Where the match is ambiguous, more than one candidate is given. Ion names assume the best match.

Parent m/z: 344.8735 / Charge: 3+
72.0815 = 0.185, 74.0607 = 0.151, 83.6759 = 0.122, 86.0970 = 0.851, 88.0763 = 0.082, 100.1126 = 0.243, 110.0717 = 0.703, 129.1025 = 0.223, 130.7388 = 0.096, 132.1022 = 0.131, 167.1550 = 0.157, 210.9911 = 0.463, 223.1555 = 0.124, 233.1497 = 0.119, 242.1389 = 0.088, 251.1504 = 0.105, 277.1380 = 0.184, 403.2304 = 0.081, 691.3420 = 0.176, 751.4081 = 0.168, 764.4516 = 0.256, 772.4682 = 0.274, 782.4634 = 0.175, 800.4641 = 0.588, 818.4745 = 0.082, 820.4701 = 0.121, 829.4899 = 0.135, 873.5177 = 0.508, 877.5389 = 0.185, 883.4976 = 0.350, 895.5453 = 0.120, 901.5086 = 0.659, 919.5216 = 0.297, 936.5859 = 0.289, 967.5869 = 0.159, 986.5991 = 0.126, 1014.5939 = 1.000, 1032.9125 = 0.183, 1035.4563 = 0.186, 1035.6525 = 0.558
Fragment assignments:
- 132.1022: y1 +L
- 233.1497: y2 +T
- 782.4634: y7
- 895.5453: y8 +L
- 251.1504: b2 +HL
- 800.4641: b7
- 901.5086: b8 +T
- 764.4516: y7-18
- 877.5389: y8-18
- 883.4976: b8-18
- 223.1555: a2
- 772.4682: a7
- 873.5177: a8
- 74.0607: imm(T)
- 86.0970: imm(L/I)
- 110.0717: imm(H)
Best hit: HLGRKAHTL
Match probability: 0.95
Modifications: none | Formula: C45H77N17O11 | Theoretical neutral mass: 1031.5988 Da | Mass error: -0.2 ppm | Backbone bonds with an ion: 4 of 8 | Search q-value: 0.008 | Precursor neutral mass: 1031.599 Da

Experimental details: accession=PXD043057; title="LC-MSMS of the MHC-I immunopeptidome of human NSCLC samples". The sample material stems from Homo sapiens. Sample details: material: lung tumor tissue; clinical group: non-small cell lung carcinoma; extract: MHC class I immunoprecipitation (W6/32), eluted peptides. The peptides were measured without protease digestion. Spectrometer: orbitrap.